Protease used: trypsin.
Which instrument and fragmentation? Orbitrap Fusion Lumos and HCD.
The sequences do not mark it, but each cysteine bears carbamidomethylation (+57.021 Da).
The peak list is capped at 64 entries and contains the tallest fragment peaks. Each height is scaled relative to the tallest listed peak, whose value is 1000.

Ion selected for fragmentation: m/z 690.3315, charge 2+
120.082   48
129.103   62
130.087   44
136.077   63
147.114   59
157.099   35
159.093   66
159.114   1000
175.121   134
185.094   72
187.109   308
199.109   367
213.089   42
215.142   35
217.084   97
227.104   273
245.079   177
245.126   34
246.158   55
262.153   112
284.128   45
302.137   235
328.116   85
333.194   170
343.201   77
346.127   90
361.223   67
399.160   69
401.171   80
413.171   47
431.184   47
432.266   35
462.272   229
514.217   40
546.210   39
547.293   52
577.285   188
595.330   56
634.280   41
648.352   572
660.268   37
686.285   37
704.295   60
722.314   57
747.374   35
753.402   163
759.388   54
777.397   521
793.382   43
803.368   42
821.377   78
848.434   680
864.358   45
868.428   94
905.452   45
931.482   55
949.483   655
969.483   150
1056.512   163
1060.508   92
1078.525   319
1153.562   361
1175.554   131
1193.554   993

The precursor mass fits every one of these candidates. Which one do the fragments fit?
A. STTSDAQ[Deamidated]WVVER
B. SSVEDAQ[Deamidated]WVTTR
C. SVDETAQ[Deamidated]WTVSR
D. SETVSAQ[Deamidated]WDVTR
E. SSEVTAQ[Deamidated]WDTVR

The answer is C. Matching the b and y ions to the spectrum gives 1 for A, 1 for B, 13 for C, 2 for D and 1 for E.

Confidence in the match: confident
Fragment ions: 159.093 = imm. W, 159.114 = a2, 175.121 = y1, 187.109 = b2, 217.084 = internal DE-CO, 245.079 = internal DE, 245.126 = y2-NH3, 262.153 = y2, 284.128 = b3-H2O, 302.137 = b3, 328.116 = internal DET-H2O, 346.127 = internal DET, 361.223 = y3, 413.171 = b4-H2O, 431.184 = b4, 462.272 = y4, 514.217 = b5-H2O, 648.352 = y5, 759.388 = y6-H2O, 777.397 = y6, 848.434 = y7, 949.483 = y8, 1060.508 = y9-H2O, 1078.525 = y9, 1193.554 = y10